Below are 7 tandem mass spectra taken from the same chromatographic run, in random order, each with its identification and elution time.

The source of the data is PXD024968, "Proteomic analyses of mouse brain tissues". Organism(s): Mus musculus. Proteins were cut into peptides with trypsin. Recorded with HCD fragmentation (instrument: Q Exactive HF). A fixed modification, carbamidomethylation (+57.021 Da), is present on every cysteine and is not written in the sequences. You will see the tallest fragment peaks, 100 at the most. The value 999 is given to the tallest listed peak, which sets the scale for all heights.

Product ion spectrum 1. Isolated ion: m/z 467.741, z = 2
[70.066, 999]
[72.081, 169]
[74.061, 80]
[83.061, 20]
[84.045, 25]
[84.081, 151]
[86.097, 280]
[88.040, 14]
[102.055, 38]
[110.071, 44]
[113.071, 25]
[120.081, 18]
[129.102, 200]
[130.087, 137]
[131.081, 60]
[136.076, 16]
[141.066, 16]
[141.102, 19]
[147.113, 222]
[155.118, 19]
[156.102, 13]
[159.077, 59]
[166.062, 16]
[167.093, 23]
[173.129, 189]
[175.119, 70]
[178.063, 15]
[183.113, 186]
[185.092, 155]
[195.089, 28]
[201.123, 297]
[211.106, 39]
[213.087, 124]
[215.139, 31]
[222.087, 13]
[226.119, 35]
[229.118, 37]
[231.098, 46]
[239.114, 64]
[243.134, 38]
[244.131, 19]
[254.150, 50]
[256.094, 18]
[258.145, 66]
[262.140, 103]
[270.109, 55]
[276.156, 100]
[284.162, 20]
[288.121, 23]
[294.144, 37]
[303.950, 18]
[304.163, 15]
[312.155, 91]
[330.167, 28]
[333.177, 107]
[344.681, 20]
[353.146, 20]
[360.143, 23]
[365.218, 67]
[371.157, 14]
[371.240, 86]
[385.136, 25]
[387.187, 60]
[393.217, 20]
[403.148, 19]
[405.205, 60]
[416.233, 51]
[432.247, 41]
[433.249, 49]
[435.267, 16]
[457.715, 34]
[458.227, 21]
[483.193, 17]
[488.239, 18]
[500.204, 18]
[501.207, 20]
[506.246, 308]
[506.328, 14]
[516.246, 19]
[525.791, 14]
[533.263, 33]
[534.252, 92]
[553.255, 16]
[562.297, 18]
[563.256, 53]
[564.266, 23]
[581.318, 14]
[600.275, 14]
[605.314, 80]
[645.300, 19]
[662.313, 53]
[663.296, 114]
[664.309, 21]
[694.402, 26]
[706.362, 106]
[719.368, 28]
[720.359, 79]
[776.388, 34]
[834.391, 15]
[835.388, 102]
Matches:
1. EVTVTEEK: 99%
Peak annotations: 147.113 y1 +K, 276.156 y2 +E, 506.246 y4 +TE, 605.314 y5 +V, 706.362 y6 +T, 229.118 b2 +EV, 330.167 b3 +T, 129.102 y1-H2O, 130.087 y1-NH3, 258.145 y2-H2O, 387.187 y3-H2O, 488.239 y4-H2O, 344.681 y6-H2O^2, 211.106 b2-H2O, 312.155 b3-H2O, 102.055 a1, 201.123 a2, 360.143 int TEE, 72.081 imm V, 74.061 imm T, 84.045 imm E-H2O, 84.081 imm K-NH3
RT: 16.4 min

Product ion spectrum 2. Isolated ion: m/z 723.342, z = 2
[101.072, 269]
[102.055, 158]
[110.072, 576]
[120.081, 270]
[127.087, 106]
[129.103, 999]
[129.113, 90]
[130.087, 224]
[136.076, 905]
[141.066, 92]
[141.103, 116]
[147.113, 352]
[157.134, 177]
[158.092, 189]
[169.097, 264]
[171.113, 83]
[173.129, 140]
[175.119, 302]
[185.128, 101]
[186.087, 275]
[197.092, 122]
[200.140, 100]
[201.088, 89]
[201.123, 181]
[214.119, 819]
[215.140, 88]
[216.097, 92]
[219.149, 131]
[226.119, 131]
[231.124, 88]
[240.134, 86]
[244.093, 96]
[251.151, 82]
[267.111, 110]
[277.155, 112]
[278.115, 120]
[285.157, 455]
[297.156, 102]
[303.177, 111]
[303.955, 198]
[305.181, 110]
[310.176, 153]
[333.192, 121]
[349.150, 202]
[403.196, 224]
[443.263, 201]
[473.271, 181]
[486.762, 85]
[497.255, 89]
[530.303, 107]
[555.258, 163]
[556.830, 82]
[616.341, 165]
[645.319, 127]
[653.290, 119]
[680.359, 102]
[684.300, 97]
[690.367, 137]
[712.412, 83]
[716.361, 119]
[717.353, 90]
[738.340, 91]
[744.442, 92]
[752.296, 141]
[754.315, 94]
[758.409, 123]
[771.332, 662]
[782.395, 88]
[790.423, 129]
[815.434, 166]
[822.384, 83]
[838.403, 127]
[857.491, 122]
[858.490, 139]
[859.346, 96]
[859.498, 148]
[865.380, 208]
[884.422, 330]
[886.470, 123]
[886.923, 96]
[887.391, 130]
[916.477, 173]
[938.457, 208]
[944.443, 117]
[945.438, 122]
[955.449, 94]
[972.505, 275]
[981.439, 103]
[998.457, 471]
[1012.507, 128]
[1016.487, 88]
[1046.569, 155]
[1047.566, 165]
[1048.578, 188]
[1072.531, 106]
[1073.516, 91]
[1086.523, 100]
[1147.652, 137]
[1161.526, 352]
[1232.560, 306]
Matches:
1. VNAYNISENMYK: 99%
Peak annotations: 147.113 y1 +K, 310.176 y2 +Y, 555.258 y4 +NM, 684.300 y5 +E, 771.332 y6 +S, 884.422 y7 +I, 998.457 y8 +N, 1161.526 y9 +Y, 1232.560 y10 +A, 214.119 b2 +VN, 285.157 b3 +A, 129.103 y1-H2O, 130.087 y1-NH3, 754.315 y6-NH3, 981.439 y8-NH3, 197.092 b2-NH3, 349.150 int NAY, 102.055 imm E, 136.076 imm Y
RT: 45.9 min

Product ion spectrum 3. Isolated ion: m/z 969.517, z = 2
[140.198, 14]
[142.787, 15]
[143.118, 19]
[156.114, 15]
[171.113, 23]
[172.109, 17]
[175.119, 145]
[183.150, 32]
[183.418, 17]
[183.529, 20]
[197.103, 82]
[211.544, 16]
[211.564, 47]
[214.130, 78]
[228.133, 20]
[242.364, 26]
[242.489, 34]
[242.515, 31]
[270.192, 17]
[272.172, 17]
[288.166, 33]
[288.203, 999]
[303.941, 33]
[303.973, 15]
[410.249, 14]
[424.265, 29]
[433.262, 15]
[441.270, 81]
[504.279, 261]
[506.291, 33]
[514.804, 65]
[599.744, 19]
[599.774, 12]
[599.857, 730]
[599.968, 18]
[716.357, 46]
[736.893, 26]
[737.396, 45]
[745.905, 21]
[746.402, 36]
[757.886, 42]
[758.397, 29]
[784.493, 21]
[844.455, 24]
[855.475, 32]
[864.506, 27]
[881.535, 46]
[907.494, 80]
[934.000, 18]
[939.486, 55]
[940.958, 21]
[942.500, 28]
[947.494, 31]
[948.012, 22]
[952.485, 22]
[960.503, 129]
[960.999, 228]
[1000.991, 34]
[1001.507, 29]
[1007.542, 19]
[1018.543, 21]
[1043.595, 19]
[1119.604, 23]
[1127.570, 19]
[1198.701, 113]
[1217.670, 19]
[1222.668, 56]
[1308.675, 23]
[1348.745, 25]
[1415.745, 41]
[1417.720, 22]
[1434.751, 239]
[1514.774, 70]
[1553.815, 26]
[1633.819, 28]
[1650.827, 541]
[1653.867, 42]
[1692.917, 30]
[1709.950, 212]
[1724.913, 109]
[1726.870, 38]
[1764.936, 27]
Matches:
1. GRPIPNVSWSKPDTDLR: 99%
Peak annotations: 175.119 y1 +R, 288.203 y2 +L, 504.279 y4 +TD, 716.357 y6 +PD, 844.455 y7 +K, 1417.720 y12, 1514.774 y13 +P, 757.886 y13^2, 1724.913 y15 +PI, 214.130 b2 +GR, 424.265 b4 +PI, 1007.542 b9, 1222.668 b11 +SK, 1434.751 b13 +PD, 1650.827 b15 +TD, 270.192 y2-H2O, 197.103 b2-NH3, 1633.819 b15-NH3, 960.503 precursor-H2O^2, 960.999 precursor-NH3^2
RT: 41.1 min

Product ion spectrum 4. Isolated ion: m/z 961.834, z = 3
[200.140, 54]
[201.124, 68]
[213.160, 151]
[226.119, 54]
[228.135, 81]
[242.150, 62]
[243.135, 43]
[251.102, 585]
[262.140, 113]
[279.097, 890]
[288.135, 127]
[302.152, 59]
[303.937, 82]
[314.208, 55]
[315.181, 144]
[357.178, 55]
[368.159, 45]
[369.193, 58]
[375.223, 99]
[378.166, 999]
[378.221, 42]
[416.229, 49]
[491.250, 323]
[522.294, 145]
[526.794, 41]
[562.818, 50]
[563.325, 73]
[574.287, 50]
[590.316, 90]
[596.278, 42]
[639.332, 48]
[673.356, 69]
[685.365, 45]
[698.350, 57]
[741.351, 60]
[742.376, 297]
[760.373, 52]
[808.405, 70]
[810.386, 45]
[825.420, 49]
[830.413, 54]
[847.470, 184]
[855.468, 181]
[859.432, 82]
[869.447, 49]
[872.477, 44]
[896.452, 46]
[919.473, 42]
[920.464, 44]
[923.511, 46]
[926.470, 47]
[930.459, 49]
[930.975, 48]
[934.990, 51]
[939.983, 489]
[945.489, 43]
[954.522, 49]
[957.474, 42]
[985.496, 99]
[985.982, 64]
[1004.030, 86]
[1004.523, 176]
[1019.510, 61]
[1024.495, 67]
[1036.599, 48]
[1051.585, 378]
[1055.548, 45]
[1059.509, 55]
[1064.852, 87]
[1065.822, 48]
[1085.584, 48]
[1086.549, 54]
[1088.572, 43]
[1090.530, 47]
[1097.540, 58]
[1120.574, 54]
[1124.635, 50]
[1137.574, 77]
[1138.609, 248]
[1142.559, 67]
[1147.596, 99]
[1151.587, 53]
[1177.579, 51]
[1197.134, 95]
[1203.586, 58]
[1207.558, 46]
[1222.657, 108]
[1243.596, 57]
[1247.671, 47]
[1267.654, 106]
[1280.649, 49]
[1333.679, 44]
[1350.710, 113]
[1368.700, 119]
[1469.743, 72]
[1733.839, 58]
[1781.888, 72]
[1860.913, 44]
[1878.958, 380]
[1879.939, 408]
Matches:
1. DYVIVTWKPPNTTTESPVIGYFIDK: 99%
Peak annotations: 262.140 y2 +DK, 375.223 y3 +I, 522.294 y4 +F, 685.365 y5 +Y, 742.376 y6 +G, 855.468 y7 +I, 954.522 y8 +V, 1051.585 y9 +P, 1138.609 y10 +S, 1267.654 y11 +E, 1368.700 y12 +T, 1469.743 y13 +T, 1781.888 y16 +PNT, 1878.958 y17 +P, 939.983 y17^2, 1004.030 y18^2 +K, 1147.596 y20^2 +TW, 1197.134 y21^2 +V, 279.097 b2 +DY, 378.166 b3 +V, 491.250 b4 +I, 590.316 b5 +V, 1350.710 y12-H2O, 1860.913 y17-H2O, 930.975 y17-H2O^2, 1088.572 y19-NH3^2, 673.356 b6-H2O, 859.432 b7-H2O, 1085.584 b9-NH3, 251.102 a2, 201.124 int VT, 213.160 int VI, 288.135 int TW, 314.208 int IVT, 315.181 int WK, 368.159 int GYF, 416.229 int TWK
RT: 81.7 min

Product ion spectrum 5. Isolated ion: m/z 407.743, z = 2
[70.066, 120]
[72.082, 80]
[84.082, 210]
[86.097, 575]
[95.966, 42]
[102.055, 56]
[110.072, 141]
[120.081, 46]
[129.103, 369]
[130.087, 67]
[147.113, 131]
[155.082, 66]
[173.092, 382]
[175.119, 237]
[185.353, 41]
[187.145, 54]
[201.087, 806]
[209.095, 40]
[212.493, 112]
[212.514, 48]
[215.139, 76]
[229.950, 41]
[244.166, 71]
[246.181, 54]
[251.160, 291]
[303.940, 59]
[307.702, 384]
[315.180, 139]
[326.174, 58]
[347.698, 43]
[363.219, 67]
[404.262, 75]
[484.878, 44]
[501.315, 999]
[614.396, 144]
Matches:
1. AELPTKR: 90%
Peak annotations: 175.119 y1 +R, 404.262 y3 +TK, 501.315 y4 +P, 251.160 y4^2, 614.396 y5 +L, 307.702 y5^2, 201.087 b2 +AE, 363.219 y6-H2O^2, 173.092 a2, 70.066 imm P, 84.082 imm K-NH3, 86.097 imm L/I, 102.055 imm E
RT: 11.3 min

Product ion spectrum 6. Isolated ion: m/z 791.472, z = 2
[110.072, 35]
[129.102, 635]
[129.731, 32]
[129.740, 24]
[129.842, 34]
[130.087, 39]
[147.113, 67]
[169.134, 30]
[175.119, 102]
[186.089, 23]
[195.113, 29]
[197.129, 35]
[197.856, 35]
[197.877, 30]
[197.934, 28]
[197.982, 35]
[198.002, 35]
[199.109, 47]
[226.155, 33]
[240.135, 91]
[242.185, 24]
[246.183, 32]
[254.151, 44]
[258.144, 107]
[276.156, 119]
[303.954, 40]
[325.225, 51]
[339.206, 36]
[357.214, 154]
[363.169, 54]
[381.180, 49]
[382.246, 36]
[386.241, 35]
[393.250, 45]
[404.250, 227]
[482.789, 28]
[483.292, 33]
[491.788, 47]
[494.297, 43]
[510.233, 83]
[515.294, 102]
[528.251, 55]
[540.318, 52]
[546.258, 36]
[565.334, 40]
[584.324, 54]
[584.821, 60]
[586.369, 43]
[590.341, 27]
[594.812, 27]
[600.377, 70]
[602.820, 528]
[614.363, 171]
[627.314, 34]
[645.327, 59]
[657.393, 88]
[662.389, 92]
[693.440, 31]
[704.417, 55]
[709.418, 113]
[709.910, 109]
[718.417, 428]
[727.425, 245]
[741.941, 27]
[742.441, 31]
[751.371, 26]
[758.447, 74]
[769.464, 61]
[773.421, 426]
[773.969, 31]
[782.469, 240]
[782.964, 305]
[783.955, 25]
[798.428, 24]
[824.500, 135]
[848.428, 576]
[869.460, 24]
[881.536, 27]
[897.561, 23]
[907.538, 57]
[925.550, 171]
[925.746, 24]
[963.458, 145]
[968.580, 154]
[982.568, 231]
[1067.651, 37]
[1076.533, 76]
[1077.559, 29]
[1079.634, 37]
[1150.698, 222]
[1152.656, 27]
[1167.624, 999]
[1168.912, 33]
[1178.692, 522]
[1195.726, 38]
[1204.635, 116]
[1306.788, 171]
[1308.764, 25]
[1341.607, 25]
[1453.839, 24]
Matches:
1. VGTTRVPLTGPVKEK: 99%
Peak annotations: 147.113 y1 +K, 276.156 y2 +E, 404.250 y3 +K, 600.377 y5 +PV, 657.393 y6 +G, 758.447 y7 +T, 968.580 y9 +PL, 1067.651 y10 +V, 741.941 y14^2, 258.144 b3 +VGT, 515.294 b5 +TR, 614.363 b6 +V, 824.500 b8 +PL, 925.550 b9 +T, 982.568 b10 +G, 491.788 b10^2, 1079.634 b11 +P, 540.318 b11^2, 1178.692 b12 +V, 1306.788 b13 +K, 718.417 b14^2 +E, 130.087 y1-NH3, 386.241 y3-H2O, 704.417 y13-H2O^2, 240.135 b3-H2O, 907.538 b9-H2O, 482.789 b10-H2O^2, 709.418 b14-H2O^2, 709.910 b14-NH3^2, 129.102 a2, 586.369 a6, 1150.698 a12, 782.469 precursor-H2O^2, 782.964 precursor-NH3^2, 169.134 int VP-CO, 197.129 int VP, 254.151 int GPV, 325.225 int PVK, 339.206 int VKE-H2O, 357.214 int VKE, 382.246 int GPVK, 565.334 int PLTGPV, 483.292 b10-H2O^2 isotope, 742.441 y14^2 isotope
RT: 24.5 min

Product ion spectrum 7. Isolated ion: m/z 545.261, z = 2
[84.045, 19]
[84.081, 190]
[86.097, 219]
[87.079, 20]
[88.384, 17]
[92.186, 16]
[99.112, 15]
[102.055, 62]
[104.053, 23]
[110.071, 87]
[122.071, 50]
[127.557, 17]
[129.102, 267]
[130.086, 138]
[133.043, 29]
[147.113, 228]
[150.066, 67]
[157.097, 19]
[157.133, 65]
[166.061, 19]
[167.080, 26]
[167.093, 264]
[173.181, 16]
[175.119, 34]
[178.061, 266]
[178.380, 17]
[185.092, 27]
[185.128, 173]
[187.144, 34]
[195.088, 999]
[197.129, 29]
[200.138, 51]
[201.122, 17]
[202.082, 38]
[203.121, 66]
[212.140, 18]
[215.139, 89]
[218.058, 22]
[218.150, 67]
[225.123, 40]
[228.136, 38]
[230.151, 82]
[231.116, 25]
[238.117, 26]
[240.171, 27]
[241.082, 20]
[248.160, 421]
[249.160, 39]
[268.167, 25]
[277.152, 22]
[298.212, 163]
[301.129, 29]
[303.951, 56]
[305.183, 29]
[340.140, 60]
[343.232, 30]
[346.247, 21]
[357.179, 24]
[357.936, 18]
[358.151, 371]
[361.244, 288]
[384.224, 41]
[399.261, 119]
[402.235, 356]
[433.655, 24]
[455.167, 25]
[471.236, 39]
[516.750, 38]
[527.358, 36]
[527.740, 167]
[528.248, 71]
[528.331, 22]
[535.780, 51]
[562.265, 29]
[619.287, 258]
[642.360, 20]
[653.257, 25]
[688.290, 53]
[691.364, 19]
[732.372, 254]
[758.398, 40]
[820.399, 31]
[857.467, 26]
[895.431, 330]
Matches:
1. GHYIGCPSAK: 99%
Peak annotations: 147.113 y1 +K, 218.150 y2 +A, 305.183 y3 +S, 402.235 y4 +P, 562.265 y5 +C, 619.287 y6 +G, 732.372 y7 +I, 895.431 y8 +Y, 516.750 y9^2 +H, 195.088 b2 +GH, 358.151 b3 +Y, 471.236 b4 +I, 688.290 b6 +GC, 129.102 y1-H2O, 130.086 y1-NH3, 200.138 y2-H2O, 201.122 y2-NH3, 384.224 y4-H2O, 340.140 b3-H2O, 167.093 a2, 157.097 int PS-CO, 167.080 int PS-H2O, 185.092 int PS, 218.058 int GC, 301.129 int HY, 84.081 imm K-NH3, 86.097 imm L/I, 110.071 imm H, 133.043 imm C(cam)
RT: 15.0 min